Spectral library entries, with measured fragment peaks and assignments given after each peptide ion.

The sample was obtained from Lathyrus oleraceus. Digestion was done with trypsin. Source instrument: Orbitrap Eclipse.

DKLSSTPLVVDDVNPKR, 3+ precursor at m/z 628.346
129.102   26; 136.075   9; 175.119   14 "y1"; 183.149   9 "int. PL-CO"; 204.134   10;
209.092   9; 211.144   9 "int. PL"; 226.119   22 "b2-H2O"; 244.129   13 "b2"; 256.129   11;
284.124   9; 339.203   12 "b3-H2O"; 341.146   15; 357.214   14 "b3"; 400.267   20 "y3";
410.167   13; 471.755   12 "y8²⁺"; 514.310   19 "y4"; 521.289   10 "y9²⁺"; 572.341   11;
613.378   24 "y5"; 614.315   12 "b6-H2O"; 626.357   54 "y11²⁺"; 632.326   19 "b6"; 676.880   10 "y12²⁺";
728.405   30 "y6"; 740.394   14; 757.421   10; 763.913   18 "y14²⁺"; 820.456   14 "y15²⁺";
828.455   16; 842.462   36 "b8"; 843.432   87 "y7"; 915.487   11; 941.529   20 "b9";
942.499   100 "y8"; 972.511   22; 1041.567   43 "y9"; 1154.651   10 "y10"; 1251.704   27 "y11"
Match confidence: high, 99%

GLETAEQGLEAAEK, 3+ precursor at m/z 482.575
102.055   16 "immonium E"; 120.080   18; 129.102   34 "y1-H2O"; 130.086   19 "y1-NH3"; 136.075   19;
141.066   19; 143.118   100 "a2"; 147.113   35 "y1"; 157.133   24; 159.076   14;
171.113   20 "b2"; 173.092   16 "int. TA"; 185.165   32; 187.071   14; 197.128   14;
201.087   22 "int. AE"; 215.139   12; 244.166   13; 258.145   24 "y2-H2O"; 276.156   20 "y2";
331.202   12; 347.193   32 "y3"; 414.221   13 "y8-H2O²⁺"; 418.231   48 "y4"; 433.229   51;
454.232   13 "b5-H2O"; 478.278   17; 529.263   21 "y5-H2O"; 547.275   66 "y5"; 621.330   19;
660.358   20 "y6"; 687.354   24; 704.398   12; 717.379   76 "y7"; 720.407   12;
722.377   17; 751.377   34; 768.391   30; 828.412   25 "y8-NH3"; 845.439   16 "y8"
Match confidence: high, 99%

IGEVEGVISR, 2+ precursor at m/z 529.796
84.044   7 "immonium E-H2O"; 86.096   56 "immonium L/I"; 102.055   9 "immonium E"; 120.081   12; 129.102   3;
143.118   8 "a2"; 159.076   3 "int. GE-CO"; 171.113   27 "b2"; 175.119   8 "y1"; 183.113   9 "int. IS-H2O";
185.165   3; 187.072   12 "int. GE"; 201.124   8 "int. IS"; 211.108   3 "int. EV-H2O"; 229.119   9 "int. EV";
245.125   3 "y2-NH3"; 258.146   2; 262.151   10 "y2"; 272.161   6 "a3"; 276.135   3;
286.140   14 "int. GEV"; 300.156   42 "b3"; 353.219   3; 358.209   3 "y3-NH3"; 371.230   9 "a4";
375.236   19 "y3"; 397.173   3; 399.224   7 "b4"; 415.183   5 "int. GEVE"; 474.305   7 "y4";
480.243   2; 642.358   10 "y6-H2O"; 660.369   100 "y6"; 719.384   8; 759.437   62 "y7";
783.383   7; 870.467   3 "y8-H2O"; 888.478   23 "y8"; 927.490   5 "y9-H2O"; 945.500   89 "y9"
Match confidence: high, 99%

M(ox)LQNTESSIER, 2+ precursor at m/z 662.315
101.071   6 "immonium Q"; 169.133   18; 175.119   11 "y1"; 197.128   5 "b2-CH4SO"; 233.132   84 "a2";
261.127   22 "b2"; 280.129   4; 304.162   9 "y2"; 325.187   13 "b3-CH4SO"; 389.186   30 "b3";
417.247   5 "y3"; 503.228   4 "b4"; 504.277   13 "y4"; 514.736   8; 523.250   17 "y9-H2O²⁺";
532.254   4 "y9²⁺"; 585.276   6; 591.310   39 "y5"; 593.790   17; 599.276   4;
604.280   4 "b5"; 621.311   4; 621.803   15; 630.316   16 "precursor-CH4SO²⁺"; 634.356   7;
653.309   7 "precursor-H2O²⁺"; 653.801   9 "precursor-NH3²⁺"; 702.339   4 "y6-H2O"; 720.353   34 "y6"; 821.400   40 "y7";
917.432   10 "y8-H2O"; 918.416   18 "y8-NH3"; 935.442   100 "y8"; 1029.449   5; 1045.490   10 "y9-H2O";
1046.473   29 "y9-NH3"; 1063.500   76 "y9"; 1176.584   8 "y10"; 1186.568   10; 1187.551   6
Match confidence: high, 99%